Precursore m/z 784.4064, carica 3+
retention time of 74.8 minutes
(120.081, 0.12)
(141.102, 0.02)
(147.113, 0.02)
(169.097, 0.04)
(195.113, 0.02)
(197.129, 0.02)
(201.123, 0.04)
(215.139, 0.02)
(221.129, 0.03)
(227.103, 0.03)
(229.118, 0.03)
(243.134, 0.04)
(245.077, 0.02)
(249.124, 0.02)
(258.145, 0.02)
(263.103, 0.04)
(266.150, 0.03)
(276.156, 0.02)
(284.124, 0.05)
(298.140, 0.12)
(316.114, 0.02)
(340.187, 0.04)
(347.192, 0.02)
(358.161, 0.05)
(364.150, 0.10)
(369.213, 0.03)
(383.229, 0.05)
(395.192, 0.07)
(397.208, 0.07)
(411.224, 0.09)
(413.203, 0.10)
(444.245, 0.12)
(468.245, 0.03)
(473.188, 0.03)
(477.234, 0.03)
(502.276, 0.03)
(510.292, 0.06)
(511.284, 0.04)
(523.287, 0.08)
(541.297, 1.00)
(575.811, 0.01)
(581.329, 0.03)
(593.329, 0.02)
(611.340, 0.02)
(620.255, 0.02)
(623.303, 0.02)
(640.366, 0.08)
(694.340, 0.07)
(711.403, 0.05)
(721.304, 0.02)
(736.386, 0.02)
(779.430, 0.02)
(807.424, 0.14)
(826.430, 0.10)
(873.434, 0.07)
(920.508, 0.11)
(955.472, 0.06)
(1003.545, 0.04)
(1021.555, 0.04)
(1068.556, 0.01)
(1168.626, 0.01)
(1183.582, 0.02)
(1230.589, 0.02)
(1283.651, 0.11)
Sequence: APEIPADIITFDLEDAVPPAEK (confidence 0.99)
Mods: none
Formula: C107H167N23O36
Theoretical neutral mass: 2350.1944 Da
Precursor mass error: +1.3 ppm
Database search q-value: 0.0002
Neutral mass: 2350.197 Da
Stretches of unproven order: A1-P2, P5-D7
Fragment assignments:
120.081,imm(F)
141.102,a2+
147.113,y1+
169.097,b2+
195.113,int. PP
197.129,int. VP
201.123,int. DI-CO
215.139,int. IT
221.129,int. TF-CO
227.103,int. PE
229.118,int. DI
243.134,int. EI
245.077,int. ED
249.124,int. TF
258.145,y2-H2O+
263.103,int. FD
266.150,int. PPA
276.156,y2+
284.124,int. PAD
298.140,b3+
316.114,int. EDA
340.187,int. PEI
347.192,y3+
358.161,int. DLE
364.150,int. TFD
383.229,a4+
395.192,int. PPAE
397.208,int. IPAD
411.224,b4+
444.245,y4+
473.188,int. DLED
477.234,int. ITFD
510.292,int. PADII
523.287,y5-H2O+
541.297,y5+
611.340,int. PADIIT
623.303,int. PEIPAD
640.366,y6+
694.340,b7+
711.403,y7+
779.430,a8+
807.424,b8+
826.430,y8+
920.508,b9+
955.472,y9+
1003.545,b10-H2O+
1021.555,b10+
1068.556,y10+
1168.626,b11+
1183.582,y11+
1283.651,b12+

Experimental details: Proteins were proteolysed with trypsin. MS/MS on Orbitrap Exploris 480, fragmentation by HCD.